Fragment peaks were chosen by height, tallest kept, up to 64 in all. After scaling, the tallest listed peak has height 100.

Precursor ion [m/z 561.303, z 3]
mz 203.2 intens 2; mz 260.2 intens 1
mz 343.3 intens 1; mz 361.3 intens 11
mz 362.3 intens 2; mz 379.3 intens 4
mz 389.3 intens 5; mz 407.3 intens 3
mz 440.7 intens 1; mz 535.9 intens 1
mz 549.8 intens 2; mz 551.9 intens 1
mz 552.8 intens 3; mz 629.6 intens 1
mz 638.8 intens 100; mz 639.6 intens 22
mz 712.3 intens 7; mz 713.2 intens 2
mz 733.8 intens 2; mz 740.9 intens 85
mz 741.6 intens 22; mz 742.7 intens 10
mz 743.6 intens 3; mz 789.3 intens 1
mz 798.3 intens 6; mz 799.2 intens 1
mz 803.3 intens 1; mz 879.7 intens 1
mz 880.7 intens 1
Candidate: SDGFPTLLFFPANKK, probability 90%
Mods: none
Chemical formula: C81H120N18O21
Monoisotopic mass: 1680.8875 Da
Explained intensity: 70%
Cleavages seen: 5 of 14
Observed mass: 1680.887 Da
Order not shown by the fragments: P5-A12, N13-K15
Fragment ions:
* 638.8 = y11++
* 740.9 = y13++
* 712.3 = y12++
* 798.3 = y14++
* 389.3 = y3
* 379.3 = a4
* 407.3 = b4
* 203.2 = b2

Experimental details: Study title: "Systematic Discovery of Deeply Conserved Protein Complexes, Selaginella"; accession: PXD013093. The sample under study is from Selaginella moellendorffii. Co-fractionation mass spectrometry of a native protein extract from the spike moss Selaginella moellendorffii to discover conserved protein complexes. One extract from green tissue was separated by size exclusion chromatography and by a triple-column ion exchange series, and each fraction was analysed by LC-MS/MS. Sample conditions: run type: fraction series; material: green tissue; extract: native protein extract, size exclusion chromatography; fraction: SEC fraction 23. The digesting enzyme was trypsin. Instrument = Orbitrap Fusion Lumos. Fragment tolerance: 0.5 m/z.